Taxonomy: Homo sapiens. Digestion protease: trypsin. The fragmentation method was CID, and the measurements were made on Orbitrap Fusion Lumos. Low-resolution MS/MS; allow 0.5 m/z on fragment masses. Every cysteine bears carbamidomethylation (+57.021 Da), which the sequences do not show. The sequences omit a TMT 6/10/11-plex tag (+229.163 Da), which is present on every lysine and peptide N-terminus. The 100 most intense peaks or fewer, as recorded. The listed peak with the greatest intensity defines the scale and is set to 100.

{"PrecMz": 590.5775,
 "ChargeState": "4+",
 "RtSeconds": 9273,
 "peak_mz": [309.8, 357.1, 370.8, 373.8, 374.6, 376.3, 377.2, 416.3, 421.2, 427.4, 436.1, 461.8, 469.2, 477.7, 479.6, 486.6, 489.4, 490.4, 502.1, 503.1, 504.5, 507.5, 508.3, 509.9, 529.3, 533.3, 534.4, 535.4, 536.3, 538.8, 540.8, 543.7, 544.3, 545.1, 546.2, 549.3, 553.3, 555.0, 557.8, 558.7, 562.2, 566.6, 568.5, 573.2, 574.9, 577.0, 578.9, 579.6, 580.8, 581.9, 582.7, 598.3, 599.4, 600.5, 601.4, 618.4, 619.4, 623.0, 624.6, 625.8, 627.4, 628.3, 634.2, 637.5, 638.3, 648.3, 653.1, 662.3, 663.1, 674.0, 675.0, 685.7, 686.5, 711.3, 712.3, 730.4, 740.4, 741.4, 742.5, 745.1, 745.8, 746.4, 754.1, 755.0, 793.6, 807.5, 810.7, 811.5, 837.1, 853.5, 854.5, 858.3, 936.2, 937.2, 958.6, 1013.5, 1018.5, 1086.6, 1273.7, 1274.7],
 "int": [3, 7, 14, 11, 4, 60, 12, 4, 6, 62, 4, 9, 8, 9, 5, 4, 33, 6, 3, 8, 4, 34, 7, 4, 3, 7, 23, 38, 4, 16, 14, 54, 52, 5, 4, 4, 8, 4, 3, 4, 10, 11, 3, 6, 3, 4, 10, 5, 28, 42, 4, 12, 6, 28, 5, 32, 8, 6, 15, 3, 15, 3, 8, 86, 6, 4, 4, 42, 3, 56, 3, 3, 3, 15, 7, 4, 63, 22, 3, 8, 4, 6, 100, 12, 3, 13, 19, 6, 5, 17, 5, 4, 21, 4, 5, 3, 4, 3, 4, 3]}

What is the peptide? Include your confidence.
  GEPGGILCFLPGWQEIK	confident

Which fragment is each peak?
376.3 y1 +K, 489.4 y2 +I, 618.4 y3 +E, 746.4 y4 +Q, 373.8 y4++, 1086.6 y7 +PGW, 600.5 y8++ +L, 674.0 y9++ +F, 754.1 y10++ +C, 810.7 y11++ +L, 416.3 b2 +GE, 627.4 b5 +PGG, 740.4 b6 +I, 370.8 b6++, 853.5 b7 +L, 427.4 b7++, 1013.5 b8 +C, 507.5 b8++, 580.8 b9++ +F, 1273.7 b10 +L, 637.5 b10++, 807.5 b13++ +PGW, 936.2 b15++ +QE, 745.1 y10-H2O++, 377.2 y1 13C, 490.4 y2 13C, 619.4 y3 13C, 741.4 b6 13C, 854.5 b7 13C, 1274.7 b10 13C

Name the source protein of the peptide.
ATP-dependent RNA helicase DHX30 (DHX30, Q7L2E3), residues 666 to 682.

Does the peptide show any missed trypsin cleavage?
Missed sites: 0.

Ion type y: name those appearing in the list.
y1, y2, y3, y4, y7, y8, y9, y10 and y11.